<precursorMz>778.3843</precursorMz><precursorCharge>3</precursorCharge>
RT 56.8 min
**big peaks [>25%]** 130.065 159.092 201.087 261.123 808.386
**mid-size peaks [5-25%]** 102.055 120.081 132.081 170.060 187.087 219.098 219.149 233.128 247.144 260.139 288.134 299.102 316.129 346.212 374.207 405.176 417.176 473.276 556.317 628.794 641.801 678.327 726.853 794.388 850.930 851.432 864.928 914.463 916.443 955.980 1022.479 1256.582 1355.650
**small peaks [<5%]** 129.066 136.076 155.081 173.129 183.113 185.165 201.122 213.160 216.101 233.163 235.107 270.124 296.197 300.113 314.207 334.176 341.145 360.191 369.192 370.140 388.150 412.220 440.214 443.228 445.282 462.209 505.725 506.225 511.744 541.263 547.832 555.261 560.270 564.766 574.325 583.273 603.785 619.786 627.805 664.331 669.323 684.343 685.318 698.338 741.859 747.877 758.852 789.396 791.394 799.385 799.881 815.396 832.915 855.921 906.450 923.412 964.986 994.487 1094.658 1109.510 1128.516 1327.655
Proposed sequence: VFSPGPHGHPDQVPYIVTWEA (very strong)
Modified residues: none
Molecular formula: C110H153N27O30
Explained intensity: 73%
Cleavages seen: 12 of 20
Order taken from the database: V1-F2, P4-H9, P10-D11, E20-A21
Labelled peaks: y2 +EA (219.10) | y3 +W (405.18) | y4 +T (506.23) | b2 +VF (247.14) | b3 +S (334.18) | b9 (916.44) | b11 +PD (1128.52) | b11++ (564.77) | b12 +Q (1256.58) | b12++ (628.79) | b13 +V (1355.65) | b13++ (678.33) | b14++ +P (726.85) | b15++ +Y (808.39) | b16++ +I (864.93) | b17++ +V (914.46) | b18++ +T (964.99) | y2-H2O (201.09) | b12-H2O++ (619.79) | b13-H2O++ (669.32) | b15-H2O++ (799.39) | b15-NH3++ (799.88) | b16-H2O++ (855.92) | b18-H2O++ (955.98) | a2 (219.15) | a13 (1327.66) | PG internal (155.08) | VT-CO internal (173.13) | VT-H2O internal (183.11) | IV-CO internal (185.17) | VT internal (201.12) | IV internal (213.16) | PY-CO internal (233.13) | FS internal (235.11) | TW-CO internal (260.14) | PY internal (261.12) | TW-H2O internal (270.12) | TW internal (288.13) | IVT-H2O internal (296.20) | IVT internal (314.21) | WE internal (316.13) | PDQ internal (341.15) | VPY internal (360.19) | PYI internal (374.21) | TWE internal (417.18) | PDQV internal (440.21) | VPYI internal (473.28) | PYIVT internal (574.33) | PGPHGH internal (583.27) | Imm-E (102.06) | Imm-F (120.08) | Imm-Y (136.08) | Imm-W (159.09)

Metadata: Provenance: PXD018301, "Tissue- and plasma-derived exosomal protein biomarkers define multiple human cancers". The study covers Homo sapiens and Mus musculus. Digestion of the proteins employed trypsin. Fragmentation technique: HCD.